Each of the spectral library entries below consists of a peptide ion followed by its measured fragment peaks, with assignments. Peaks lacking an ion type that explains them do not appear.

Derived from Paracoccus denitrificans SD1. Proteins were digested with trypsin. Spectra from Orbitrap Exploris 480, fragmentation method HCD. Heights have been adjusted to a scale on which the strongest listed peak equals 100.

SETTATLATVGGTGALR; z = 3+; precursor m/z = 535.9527
129.102	3	internal-VG-CO
155.082	3	internal-TA-H2O
157.097	3	internal-VG
157.133	4	internal-LA-CO
173.092	4	internal-TA
173.128	11	internal-TV-CO
175.119	11	y(1)
185.128	3	internal-LA
189.087	26	a(2)
201.124	4	internal-TV
217.082	27	b(2)
300.118	3	b(3)-H2O
307.174	4	y(7)-H2O++
318.131	4	b(3)
401.166	3	b(4)-H2O
416.262	11	y(4)
472.202	4	b(5)-H2O
517.307	5	y(5)
573.249	7	b(6)-H2O
574.331	24	y(6)
591.265	4	b(6)
613.341	9	y(7)-H2O
631.352	100	y(7)
686.333	8	b(7)-H2O
730.419	19	y(8)
757.374	4	b(8)-H2O
831.469	11	y(9)
858.419	5	b(9)-H2O
884.495	7	y(10)-H2O
902.505	6	y(10)
Conf.: 0.99

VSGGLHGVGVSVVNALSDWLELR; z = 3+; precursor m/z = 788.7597
169.096	3	b(2)-H2O
175.119	13	y(1)
186.087	6	internal-NA
187.108	5	b(2)
201.124	3	internal-LS
214.119	13	internal-VN
285.155	6	internal-VNA
288.203	18	y(2)
299.174	4	internal-NAL
417.243	13	y(3)
466.751	16	b(11)-H2O++
475.758	4	b(11)++
516.283	6	y(8)++
525.288	4	b(12)++
530.330	14	y(4)
551.293	3	b(6)
574.829	4	b(13)++
631.846	12	b(14)++
667.366	15	b(15)++
667.862	15	b(15)++ isotope
707.384	3	b(8)
716.409	34	y(5)
764.404	12	b(9)
831.437	31	y(6)
863.480	22	b(10)
918.467	100	y(7)
932.486	33	b(11)-H2O
950.505	21	b(11)
1031.555	78	y(8)
1049.585	30	b(12)
1102.579	22	y(9)
1148.641	18	b(13)
1199.598	5	y(10)-NH3
1216.638	48	y(10)
1298.663	4	y(11)-NH3
1315.699	12	y(11)
Conf.: 0.99

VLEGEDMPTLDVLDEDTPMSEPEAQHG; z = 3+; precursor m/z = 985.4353
213.099	19	y(2)
213.159	12	b(2)
217.082	9	internal-DT
229.100	9	internal-MP
229.119	6	internal-LD
245.077	9	internal-ED
316.132	7	internal-PMS
328.187	7	internal-LDV
360.104	6	internal-DED
412.195	12	y(4)
426.199	9	internal-PEAQ
427.219	20	internal-PTLD
431.142	4	internal-EGED
445.175	9	internal-DMPT
461.151	6	internal-DEDT
473.188	7	internal-LDED
526.287	12	internal-PTLDV
541.731	34	y(10)++
563.255	4	internal-PEAQH
592.260	4	y(11)++
638.289	82	y(6)
643.299	12	b(6)
749.324	9	y(7)-H2O
767.330	10	y(7)
774.334	25	b(7)
854.364	30	y(8)
972.429	9	b(9)
1067.516	4	b(10)-H2O
1081.975	8	y(20)-H2O++
1082.456	100	y(10)
1085.511	8	b(10)
1183.509	15	y(11)
1200.543	23	b(11)
1281.594	4	b(12)-H2O
1298.534	11	y(12)
1299.595	15	b(12)
1527.738	8	b(14)
1542.583	13	y(14)
Conf.: 0.99